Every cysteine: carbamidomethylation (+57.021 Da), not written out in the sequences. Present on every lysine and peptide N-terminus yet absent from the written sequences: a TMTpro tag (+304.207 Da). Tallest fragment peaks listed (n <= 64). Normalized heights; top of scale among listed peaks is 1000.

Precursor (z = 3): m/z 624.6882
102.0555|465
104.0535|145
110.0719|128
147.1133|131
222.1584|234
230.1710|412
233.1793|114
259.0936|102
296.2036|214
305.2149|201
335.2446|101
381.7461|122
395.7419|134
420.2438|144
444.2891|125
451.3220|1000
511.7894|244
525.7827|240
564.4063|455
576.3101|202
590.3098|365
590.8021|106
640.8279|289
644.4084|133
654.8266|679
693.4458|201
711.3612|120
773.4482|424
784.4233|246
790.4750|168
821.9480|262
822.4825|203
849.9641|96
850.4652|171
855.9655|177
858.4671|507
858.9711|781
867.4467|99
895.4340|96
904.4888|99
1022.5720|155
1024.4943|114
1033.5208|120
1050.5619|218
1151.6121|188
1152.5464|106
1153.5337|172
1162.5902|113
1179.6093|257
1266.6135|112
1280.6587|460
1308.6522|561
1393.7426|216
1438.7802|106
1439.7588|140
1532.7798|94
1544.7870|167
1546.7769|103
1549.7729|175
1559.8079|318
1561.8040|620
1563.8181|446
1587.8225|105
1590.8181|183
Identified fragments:
y_1 451.3220
y_2 564.4063
y_3 693.4458
y_4 822.4825
b_4 790.4750
b_4++ 395.7419
b_6 1050.5619
b_6++ 525.7827
b_7 1179.6093
b_7++ 590.3098
b_8 1308.6522
b_8++ 654.8266
b_9++ 711.3612
y_8-H2O 1280.6587
y_8-H2O++ 640.8279
y_9-H2O 1393.7426
b_3-NH3 644.4084
b_4-NH3 773.4482
b_5-NH3 904.4888
b_6-NH3 1033.5208
b_7-NH3 1162.5902
a_6 1022.5720
a_7 1151.6121
internal-EE 259.0936
imm E 102.0555
imm M 104.0535
intact tag 305.2149
Possible identities:
#1 RISEMEEELK (prob. 98%)
Chemical formula: C68[13C]14H140N16[15N]4O26S; Calculated monoisotopic mass: 1871.0319 Da; Precursor mass error: +5.8 ppm; Backbone bonds with an ion: 5 of 9; Protein's organism: Mus musculus; Order not fixed by the main ion series: R1-E4, M5-E6

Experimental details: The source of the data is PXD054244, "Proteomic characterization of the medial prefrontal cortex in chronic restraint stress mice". Sampled organism(s): Mus musculus. Recorded for this sample: material: medial prefrontal cortex. Protease for the digest: trypsin. Mass spectrometer used: Orbitrap Fusion Lumos.